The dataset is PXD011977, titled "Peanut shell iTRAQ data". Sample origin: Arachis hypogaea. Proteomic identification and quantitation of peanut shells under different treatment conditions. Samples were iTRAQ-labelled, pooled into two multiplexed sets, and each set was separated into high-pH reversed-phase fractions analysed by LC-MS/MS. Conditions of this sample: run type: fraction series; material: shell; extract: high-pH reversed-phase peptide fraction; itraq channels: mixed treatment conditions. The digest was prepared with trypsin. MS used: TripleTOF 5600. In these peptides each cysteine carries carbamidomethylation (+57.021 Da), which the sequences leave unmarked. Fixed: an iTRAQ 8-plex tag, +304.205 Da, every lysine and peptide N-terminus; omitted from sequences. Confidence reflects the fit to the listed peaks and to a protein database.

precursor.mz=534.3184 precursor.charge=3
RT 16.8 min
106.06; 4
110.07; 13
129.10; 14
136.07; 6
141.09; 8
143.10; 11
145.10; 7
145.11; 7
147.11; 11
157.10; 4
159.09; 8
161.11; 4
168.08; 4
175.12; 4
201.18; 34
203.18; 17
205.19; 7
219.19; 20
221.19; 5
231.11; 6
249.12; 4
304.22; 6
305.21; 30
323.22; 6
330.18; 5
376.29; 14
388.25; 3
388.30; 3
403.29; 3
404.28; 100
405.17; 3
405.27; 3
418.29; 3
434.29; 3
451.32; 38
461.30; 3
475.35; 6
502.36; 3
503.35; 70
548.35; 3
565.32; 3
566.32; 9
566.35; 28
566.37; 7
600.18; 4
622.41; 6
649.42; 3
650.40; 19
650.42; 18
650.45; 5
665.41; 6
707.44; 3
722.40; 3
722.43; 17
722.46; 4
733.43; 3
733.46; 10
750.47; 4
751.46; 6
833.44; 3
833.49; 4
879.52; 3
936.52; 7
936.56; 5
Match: VVFTQGVDK
Confidence: secure, 99%
Monoisotopic mass: 1599.9446 Da
Precursor error: -7.0 ppm
Share of listed intensity explained: 52%
Bonds covered: 8 of 8
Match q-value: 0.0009
Measured neutral mass: 1599.933 Da
Assigned peaks: 129.10: internal GV-CO | 157.10: internal GV | 231.11: internal FT-H2O | 249.12: internal FT | 376.29: a1 | 404.28: b1 | 434.29: y1-NH3 | 451.32: y1 | 475.35: a2 | 503.35: b2 | 566.35: y2 | 650.42: b3 | 665.41: y3 | 722.43: y4 | 733.46: b4-H2O | 751.46: b4 | 879.52: b5 | 936.56: b6